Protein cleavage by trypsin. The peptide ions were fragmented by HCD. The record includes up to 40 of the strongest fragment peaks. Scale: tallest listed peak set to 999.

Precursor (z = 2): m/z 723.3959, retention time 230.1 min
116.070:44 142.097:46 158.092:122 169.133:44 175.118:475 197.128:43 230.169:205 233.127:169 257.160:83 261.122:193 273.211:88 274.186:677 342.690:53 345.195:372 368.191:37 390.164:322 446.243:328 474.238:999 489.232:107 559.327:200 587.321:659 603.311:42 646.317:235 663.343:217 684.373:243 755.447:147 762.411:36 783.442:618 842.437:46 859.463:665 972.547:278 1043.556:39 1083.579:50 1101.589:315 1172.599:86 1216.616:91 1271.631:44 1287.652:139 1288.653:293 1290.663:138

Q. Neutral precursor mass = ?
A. Mass (neutral) 1444.777 Da, computed as (m/z − 1.00728) × 2.

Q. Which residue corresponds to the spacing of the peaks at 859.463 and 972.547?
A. The distance between the peaks is 113.084, which fits the residue mass of leucine or isoleucine (L/I), 113.084.

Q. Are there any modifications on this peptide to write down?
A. Yes, namely a TMT 6/10/11-plex tag on the N-terminus.

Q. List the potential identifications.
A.
1. [TMT6plex]-DEIPVPYEVR, 99%

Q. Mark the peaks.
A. 175.118: y1; 274.186: y2; 663.343: y5; 762.411: y6; 859.463: y7; 972.547: y8; 1101.589: y9; 345.195: b1; 474.238: b2; 587.321: b3; 684.373: b4; 783.442: b5; 1043.556: b7; 1172.599: b8; 158.092: y1-NH3; 257.160: y2-NH3; 646.317: y5-NH3; 842.437: y7-NH3; 1083.579: y9-H2O; 446.243: a2; 559.327: a3; 755.447: a5; 169.133: PV-CO internal; 197.128: PV internal; 233.127: PY-CO internal; 261.122: PY internal; 390.164: PYE internal; 489.232: VPYE internal; 230.169: cleaved tag

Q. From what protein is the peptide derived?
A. Lebercilin domain-containing protein (CHLRE_14g612750v5, A0A2K3CXC7), residues 321 to 330.